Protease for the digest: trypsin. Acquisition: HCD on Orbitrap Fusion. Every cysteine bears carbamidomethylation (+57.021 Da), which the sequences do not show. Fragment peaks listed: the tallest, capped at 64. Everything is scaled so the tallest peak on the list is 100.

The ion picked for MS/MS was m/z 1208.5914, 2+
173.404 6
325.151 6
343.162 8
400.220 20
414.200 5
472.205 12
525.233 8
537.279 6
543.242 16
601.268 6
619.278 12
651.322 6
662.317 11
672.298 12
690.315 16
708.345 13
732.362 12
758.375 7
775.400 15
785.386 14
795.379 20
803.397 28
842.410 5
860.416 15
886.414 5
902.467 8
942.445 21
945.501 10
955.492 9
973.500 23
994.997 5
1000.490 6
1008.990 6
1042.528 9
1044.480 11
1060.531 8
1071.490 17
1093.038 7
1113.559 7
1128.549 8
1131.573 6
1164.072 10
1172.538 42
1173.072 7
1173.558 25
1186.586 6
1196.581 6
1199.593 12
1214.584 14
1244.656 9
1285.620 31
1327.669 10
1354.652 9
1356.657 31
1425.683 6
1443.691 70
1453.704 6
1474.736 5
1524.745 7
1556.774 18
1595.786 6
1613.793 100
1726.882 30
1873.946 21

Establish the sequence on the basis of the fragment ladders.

The precursor appears at m/z 1208.5914 with charge 2+; its neutral mass is 2415.168 Da.

y series (read from the C-terminus; start 19.018, water plus a proton):
y ion 400.220: +381.202 = residues not identified by this step
y ion 537.279: +137.059 = H
y ion 651.322: +114.043 = possibly N, or G + G
y ion 708.345: +57.023 = G
y ion 795.379: +87.034 = S
y ion 942.445: +147.066 = F
y ion 1071.490: +129.045 = E
y ion 1172.538: +101.048 = T
y ion 1285.620: +113.082 = L/I
y ion 1356.657: +71.037 = A
y ion 1443.691: +87.034 = S
y ion 1556.774: +113.083 = L/I
y ion 1613.793: +57.019 = G
y ion 1726.882: +113.089 = L/I
y ion 1873.946: +147.064 = F
Intact peptide (MH+) less the final y ion: 542.23 = residues not identified by this step

b fragments, read from the N-terminus, starting with one proton (1.007):
b ion 414.200: +413.193 = residues not identified by this step
b ion 543.242: +129.042 = E
b ion 690.315: +147.073 = F
b ion 803.397: +113.082 = L/I
b ion 860.416: +57.019 = G
b ion 973.500: +113.084 = L/I
b ion 1060.531: +87.031 = S
b ion 1131.573: +71.042 = A
b ion 1244.656: +113.083 = L/I
b ion 1474.736: +230.080 = possibly E + T

Partial sequence: <gap 413.193>EFLGLSALTEFSG<gap 114.043>H<gap 381.202>. Leu and Ile weigh the same, so both are written L.

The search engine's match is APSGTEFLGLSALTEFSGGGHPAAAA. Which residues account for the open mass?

Gap 413.193 -> APSGT (413.191)
Gap 114.043 -> GG (114.043)
Gap 381.202 -> PAAAA (381.201)
Whole peptide: calculated 2415.171 Da, measured 2415.168.

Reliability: almost certain
Ion assignments: 343.162 [internal PSGT], 400.220 [y5], 414.200 [b5], 472.205 [internal PSGTE], 525.233 [b6-H2O], 537.279 [y6], 543.242 [b6], 619.278 [internal PSGTEF], 651.322 [y8], 662.317 [a7], 672.298 [b7-H2O], 690.315 [b7], 708.345 [y9], 775.400 [a8], 785.386 [b8-H2O], 795.379 [y10], 803.397 [b8], 842.410 [b9-H2O], 860.416 [b9], 942.445 [y11], 945.501 [a10], 955.492 [b10-H2O], 973.500 [b10], 1008.990 [b21²⁺], 1042.528 [b11-H2O], 1060.531 [b11], 1071.490 [y12], 1093.038 [b23²⁺], 1113.559 [b12-H2O], 1128.549 [b24²⁺], 1131.573 [b12], 1164.072 [b25²⁺], 1172.538 [y13], 1173.072 [y25²⁺], 1199.593 [prec-H2O²⁺], 1244.656 [b13], 1285.620 [y14], 1356.657 [y15], 1425.683 [y16-H2O], 1443.691 [y16], 1474.736 [b15], 1556.774 [y17], 1595.786 [y18-H2O], 1613.793 [y18], 1726.882 [y19], 1873.946 [y20]